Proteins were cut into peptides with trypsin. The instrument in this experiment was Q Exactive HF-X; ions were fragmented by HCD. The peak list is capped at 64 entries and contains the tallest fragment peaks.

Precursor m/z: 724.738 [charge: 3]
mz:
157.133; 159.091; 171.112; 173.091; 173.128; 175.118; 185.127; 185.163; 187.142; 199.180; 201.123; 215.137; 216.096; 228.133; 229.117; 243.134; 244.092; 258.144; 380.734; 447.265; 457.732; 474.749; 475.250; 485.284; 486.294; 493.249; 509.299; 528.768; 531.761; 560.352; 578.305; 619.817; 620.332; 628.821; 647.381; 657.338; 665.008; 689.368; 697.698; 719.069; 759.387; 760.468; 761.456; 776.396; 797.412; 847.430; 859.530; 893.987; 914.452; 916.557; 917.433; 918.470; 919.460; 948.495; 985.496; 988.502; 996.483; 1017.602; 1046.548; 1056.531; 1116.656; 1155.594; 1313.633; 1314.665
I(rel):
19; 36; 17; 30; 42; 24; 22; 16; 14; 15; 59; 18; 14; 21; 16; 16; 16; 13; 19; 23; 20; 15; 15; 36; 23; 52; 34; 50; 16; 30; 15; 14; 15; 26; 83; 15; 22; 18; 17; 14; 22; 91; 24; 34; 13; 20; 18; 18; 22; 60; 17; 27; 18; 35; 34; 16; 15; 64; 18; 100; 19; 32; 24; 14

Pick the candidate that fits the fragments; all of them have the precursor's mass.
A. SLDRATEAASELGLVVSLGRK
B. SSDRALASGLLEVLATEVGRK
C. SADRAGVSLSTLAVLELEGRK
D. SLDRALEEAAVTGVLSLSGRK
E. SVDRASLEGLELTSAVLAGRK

D
Matching b and y ions: 2 for A, 0 for B, 1 for C, 21 for D and 0 for E.

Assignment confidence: near certain, 99%
Ion assignments: 1056.531 (b10); 760.468 (y7); 647.381 (y6); 1017.602 (y10); 916.557 (y9); 201.123 (b2); 493.249 (b9(2+)); 528.768 (b10(2+)); 173.128 (a2); 985.496 (b9); 509.299 (y10(2+)); 1155.594 (b11); 560.352 (y5); 628.821 (b12(2+)); 447.265 (y4); 185.127 (AL internal); 914.452 (b8); 457.732 (b8(2+)); 1116.656 (y11); 157.133 (AL-28 internal); 380.734 (y7(2+)); 859.530 (y8); 215.137 (LE-28 internal); 171.112 (AV internal); 243.134 (LE internal); 229.117 (LD internal); 578.305 (b11(2+)); 657.338 (b13(2+)); 719.069 (precursor-17(3+)); 619.817 (b12-18(2+)); 258.144 (VTG internal)